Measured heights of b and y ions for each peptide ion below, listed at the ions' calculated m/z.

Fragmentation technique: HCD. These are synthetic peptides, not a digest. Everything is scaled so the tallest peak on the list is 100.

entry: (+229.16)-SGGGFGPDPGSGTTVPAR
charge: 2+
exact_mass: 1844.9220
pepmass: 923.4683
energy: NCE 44
mzs: [175.119,246.156,317.202,343.209,374.224,431.245,442.277,488.267,543.325,635.335,644.373,692.357,701.394,788.426,845.448,904.436,942.500,1058.510,1145.542]
intensities: [39.0,3.0,18.0,34.0,11.0,16.0,11.0,30.0,5.0,25.0,2.0,29.0,4.0,4.0,3.0,56.0,100.0,2.0,1.0]
assignment: ["y1+","y2+","b1+","y3+","b2+","b3+","y4+","b4+","y5+","b5+","y6+","b6+","y7+","y8+","y9+","b8+","y10+","b10+","b11+"]

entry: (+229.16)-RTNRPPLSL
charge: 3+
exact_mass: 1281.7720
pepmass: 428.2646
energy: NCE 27
mzs: [132.102,193.639,219.134,244.163,301.185,332.218,379.235,429.271,476.288,526.324,532.830,576.346,682.425,796.468,897.515]
intensities: [65.4,13.5,92.3,5.8,5.8,3.8,100.0,21.2,3.8,61.6,25.0,21.2,3.8,3.8,3.8]
assignment: ["y1+","b1++","y2+","b2++","b3++","y3+","b4++","y4+","b6++","y5+","b7++","b8++","y6+","y7+","y8+"]

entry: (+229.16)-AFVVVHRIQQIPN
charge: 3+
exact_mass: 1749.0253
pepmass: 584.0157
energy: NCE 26
mzs: [133.061,230.114,343.198,519.824,547.344,576.366,640.395,646.413,704.425,745.481,760.967]
intensities: [2.0,82.0,3.0,2.0,2.0,2.0,5.0,3.0,38.0,1.0,100.0]
assignment: ["y1+","y2+","y3+","b7++","b3+","b8++","b9++","b4+","b10++","b5+","b11++"]

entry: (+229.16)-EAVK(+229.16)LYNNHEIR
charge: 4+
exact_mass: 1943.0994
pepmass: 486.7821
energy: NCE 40
mzs: [175.119,277.656,288.203,334.677,359.213,391.699,417.246,430.250,443.792,500.334,509.961,529.318,554.305,581.865,590.670,638.887,668.347,695.908,782.390,945.454,1058.538]
intensities: [23.0,20.0,45.0,2.0,10.0,1.0,34.0,23.0,100.0,49.0,1.0,11.0,15.0,17.0,1.0,22.0,8.0,14.0,8.0,4.0,1.0]
assignment: ["y1+","y4++","y2+","y5++","b1+","y6++","y3+","b2+","b4++","b5++","b9+++","b3+","y4+","b6++","b11+++","b7++","y5+","b8++","y6+","y7+","y8+"]

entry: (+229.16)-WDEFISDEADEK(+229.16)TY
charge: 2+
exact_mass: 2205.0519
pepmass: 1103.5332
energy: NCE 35
mzs: [416.250,531.276,640.387,660.319,769.429,807.387,884.456,920.472,955.493,962.472,1007.504,1012.996,1084.536,1122.531,1199.563,1251.573,1286.595,1322.610,1399.679,1437.637,1546.747,1566.680]
intensities: [34.0,100.0,39.0,71.0,59.0,64.0,13.0,27.0,15.0,13.0,7.0,6.0,21.0,31.0,6.0,7.0,18.0,4.0,6.0,10.0,3.0,2.0]
assignment: ["b1+","b2+","y3+","b3+","y4+","b4+","y5+","b5+","y6+","b12++","b6+","b13++","y7+","b7+","y8+","b8+","y9+","b9+","y10+","b10+","y11+","b11+"]

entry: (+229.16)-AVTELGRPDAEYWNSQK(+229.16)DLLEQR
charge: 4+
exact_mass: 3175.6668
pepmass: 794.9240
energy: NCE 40
mzs: [175.119,301.207,303.178,400.276,432.220,478.790,501.323,545.304,565.840,584.830,620.348,629.869,630.366,658.388,673.385,684.870,730.407,743.450,766.401,773.415,800.472,823.447,840.436,859.441,878.131,904.978,916.462,926.473,956.573,959.496,969.500,1001.526,1005.018,1024.008,1111.058,1368.732]
intensities: [84.0,71.0,100.0,44.0,15.0,31.0,29.0,14.0,5.0,76.0,17.0,8.0,83.0,89.0,13.0,52.0,14.0,26.0,32.0,26.0,31.0,12.0,39.0,12.0,11.0,9.0,17.0,6.0,6.0,11.0,7.0,11.0,14.0,7.0,13.0,7.0]
assignment: ["y1+","b1+","y2+","b2+","y3+","b7++","b3+","y4+","y7++","b9++","b10++","y8++","b4+","y5+","y9++","b11++","y10++","b5+","b12++","y6+","b6+","y11++","b18+++","b13++","b19+++","y12++","b14++","y21+++","b7+","y22+++","y13++","b22+++","y14++","b16++","y16++","b11+"]

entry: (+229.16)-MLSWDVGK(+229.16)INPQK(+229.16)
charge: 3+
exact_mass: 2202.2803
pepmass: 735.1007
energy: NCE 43
mzs: [361.211,376.276,474.295,504.334,561.327,601.387,671.435,688.394,715.430,747.406,828.514,862.433,961.501,1018.523]
intensities: [100.0,64.0,45.0,16.0,36.0,63.0,4.0,6.0,16.0,7.0,4.0,70.0,9.0,9.0]
assignment: ["b1+","y1+","b2+","y2+","b3+","y3+","y8++","b8++","y4+","b4+","y5+","b5+","b6+","b7+"]

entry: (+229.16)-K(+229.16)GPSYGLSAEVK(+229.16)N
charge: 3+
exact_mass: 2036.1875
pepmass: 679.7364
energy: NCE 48
mzs: [133.061,294.218,322.728,371.255,414.771,490.319,496.302,524.813,581.355,587.428,589.387,624.871,644.450,660.390,718.430,724.911,774.445,789.467,828.534,876.499,991.598,1046.604,1048.619,1161.703,1248.735,1319.772]
intensities: [18.0,19.0,34.0,10.0,57.0,48.0,32.0,100.0,33.0,44.0,15.0,35.0,17.0,8.0,7.0,6.0,2.0,7.0,6.0,7.0,7.0,5.0,10.0,5.0,5.0,3.0]
assignment: ["y1+","b1++","b2++","b3++","b4++","y2+","b5++","b6++","b7++","b1+","y3+","b8++","b2+","b9++","y4+","b10++","b11++","y5+","b4+","y6+","b5+","y8+","b6+","b7+","b8+","b9+"]